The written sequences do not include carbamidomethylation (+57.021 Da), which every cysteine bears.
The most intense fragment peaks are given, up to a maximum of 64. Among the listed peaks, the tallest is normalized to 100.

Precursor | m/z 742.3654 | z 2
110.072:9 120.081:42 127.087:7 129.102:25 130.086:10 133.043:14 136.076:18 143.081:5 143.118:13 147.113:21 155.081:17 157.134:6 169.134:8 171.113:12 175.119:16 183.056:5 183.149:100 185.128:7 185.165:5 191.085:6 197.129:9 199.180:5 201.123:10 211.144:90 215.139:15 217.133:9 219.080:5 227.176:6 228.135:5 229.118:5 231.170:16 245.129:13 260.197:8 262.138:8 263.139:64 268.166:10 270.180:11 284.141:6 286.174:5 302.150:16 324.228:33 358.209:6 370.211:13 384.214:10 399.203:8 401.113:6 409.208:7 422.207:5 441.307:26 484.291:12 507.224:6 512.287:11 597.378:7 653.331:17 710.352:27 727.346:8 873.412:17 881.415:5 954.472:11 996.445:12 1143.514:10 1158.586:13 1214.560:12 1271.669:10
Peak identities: 175.119 (y1), 881.415 (y7), 996.445 (y8), 1143.514 (y9), 1214.560 (y10), 171.113 (b2), 270.180 (b3), 143.118 (a2), 120.081 (imm(F))
Candidate sequences: {"GLVAFDEFAEVMR": "85%", "another sequence or form": "15%"}
Mods: none; Calculated monoisotopic mass: 1482.7177 Da; Mass error: -1.0 ppm; Intensity explained: 14%; Cleavage: one end was not made by the enzyme

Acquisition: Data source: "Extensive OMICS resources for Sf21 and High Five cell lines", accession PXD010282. Organisms in this study: Spodoptera frugiperda and Trichoplusia ni. Sample conditions: strain: Sf21; material: cells; extract: tryptic peptides, high pH reversed-phase prefractionated; method: MaxQuant Andromeda peak list, HCD FTMS. enzyme=trypsin. Processing: isotope clusters collapsed and converted to charge 1; other peaks left as measured.